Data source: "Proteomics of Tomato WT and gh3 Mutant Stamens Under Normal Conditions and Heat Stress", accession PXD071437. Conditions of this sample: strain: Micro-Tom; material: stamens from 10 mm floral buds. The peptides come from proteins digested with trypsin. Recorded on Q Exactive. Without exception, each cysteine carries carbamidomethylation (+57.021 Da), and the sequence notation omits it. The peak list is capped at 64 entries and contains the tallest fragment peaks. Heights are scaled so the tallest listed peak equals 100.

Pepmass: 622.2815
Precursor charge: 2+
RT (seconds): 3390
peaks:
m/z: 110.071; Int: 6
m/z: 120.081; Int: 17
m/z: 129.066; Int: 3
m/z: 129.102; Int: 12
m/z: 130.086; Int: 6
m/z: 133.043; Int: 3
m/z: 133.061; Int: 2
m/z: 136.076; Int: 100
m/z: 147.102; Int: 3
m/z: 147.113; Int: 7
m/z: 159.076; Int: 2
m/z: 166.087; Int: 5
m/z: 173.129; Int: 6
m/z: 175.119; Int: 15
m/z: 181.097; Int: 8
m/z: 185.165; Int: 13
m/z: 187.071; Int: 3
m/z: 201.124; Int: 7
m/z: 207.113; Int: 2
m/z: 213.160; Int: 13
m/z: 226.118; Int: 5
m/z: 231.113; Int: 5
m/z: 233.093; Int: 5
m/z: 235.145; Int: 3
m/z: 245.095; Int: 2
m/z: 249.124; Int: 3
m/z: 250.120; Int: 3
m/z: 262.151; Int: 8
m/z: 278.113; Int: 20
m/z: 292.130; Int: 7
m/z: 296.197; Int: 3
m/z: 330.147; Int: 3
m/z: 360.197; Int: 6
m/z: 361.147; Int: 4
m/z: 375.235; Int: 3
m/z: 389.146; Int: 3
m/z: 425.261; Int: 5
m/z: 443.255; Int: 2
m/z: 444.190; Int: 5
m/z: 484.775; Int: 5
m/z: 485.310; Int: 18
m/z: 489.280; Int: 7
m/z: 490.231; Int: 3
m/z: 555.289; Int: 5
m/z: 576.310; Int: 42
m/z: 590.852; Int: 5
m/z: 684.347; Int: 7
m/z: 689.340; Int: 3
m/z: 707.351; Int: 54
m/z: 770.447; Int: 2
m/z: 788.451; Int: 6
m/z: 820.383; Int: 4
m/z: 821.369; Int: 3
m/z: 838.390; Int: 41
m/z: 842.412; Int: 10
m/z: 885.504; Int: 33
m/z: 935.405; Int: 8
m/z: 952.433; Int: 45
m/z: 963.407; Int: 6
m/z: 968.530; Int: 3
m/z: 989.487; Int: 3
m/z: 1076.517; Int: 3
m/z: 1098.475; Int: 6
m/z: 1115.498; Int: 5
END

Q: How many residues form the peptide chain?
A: It has 11 residues.

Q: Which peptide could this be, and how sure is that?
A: GAYNMMSNLSR
Certainty: 0.99

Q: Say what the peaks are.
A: b2 (129.066) | immonium Y (136.076) | int. LS-CO (173.129) | y1 (175.119) | int. LS (201.124) | int. YN-CO (250.120) | y2 (262.151) | int. YN (278.113) | b3 (292.130) | y3 (375.235) | b4-NH3 (389.146) | y4 (489.280) | y5 (576.310) | y6-H2O (689.340) | y6 (707.351) | y7-H2O (820.383) | y7-NH3 (821.369) | y7 (838.390) | y8-NH3 (935.405) | y8 (952.433) | y9-NH3 (1098.475) | y9 (1115.498)

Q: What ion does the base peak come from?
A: Ion immonium Y is the peak at m/z 136.076: the immonium ion of tyrosine.

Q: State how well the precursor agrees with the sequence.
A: The calculated m/z is 622.2815, so the error is -0.1 ppm.